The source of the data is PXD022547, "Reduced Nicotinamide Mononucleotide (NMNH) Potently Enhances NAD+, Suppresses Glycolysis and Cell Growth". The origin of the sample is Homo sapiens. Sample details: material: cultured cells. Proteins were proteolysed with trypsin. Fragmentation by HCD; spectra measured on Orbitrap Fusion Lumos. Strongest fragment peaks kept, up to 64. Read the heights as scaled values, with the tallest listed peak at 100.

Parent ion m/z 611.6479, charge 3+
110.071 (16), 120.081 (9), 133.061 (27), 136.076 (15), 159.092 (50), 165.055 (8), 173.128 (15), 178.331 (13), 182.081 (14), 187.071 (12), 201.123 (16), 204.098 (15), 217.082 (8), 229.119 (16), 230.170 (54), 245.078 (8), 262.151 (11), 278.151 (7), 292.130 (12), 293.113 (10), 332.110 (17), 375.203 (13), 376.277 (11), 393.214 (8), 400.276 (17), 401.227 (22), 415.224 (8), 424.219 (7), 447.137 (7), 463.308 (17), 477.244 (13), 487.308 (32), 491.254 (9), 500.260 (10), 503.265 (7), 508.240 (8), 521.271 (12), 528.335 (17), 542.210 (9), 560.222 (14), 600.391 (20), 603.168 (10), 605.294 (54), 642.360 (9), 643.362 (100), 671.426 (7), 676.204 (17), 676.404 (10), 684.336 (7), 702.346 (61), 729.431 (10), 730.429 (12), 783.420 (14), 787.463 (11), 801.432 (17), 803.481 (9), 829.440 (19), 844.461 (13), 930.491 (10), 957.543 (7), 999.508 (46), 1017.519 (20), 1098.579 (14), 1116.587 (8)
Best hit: LDTDDLDEIEK[TMT6plex]IAN 80%
Measured neutral mass: 1831.922 Da
Peak assignments: 133.061 = y1, 204.098 = y2, 803.481 = y5, 229.119 = b2, 560.222 = b5, 187.071 = y2-NH3, 542.210 = b5-H2O, 201.123 = a2, 230.170 = tag ion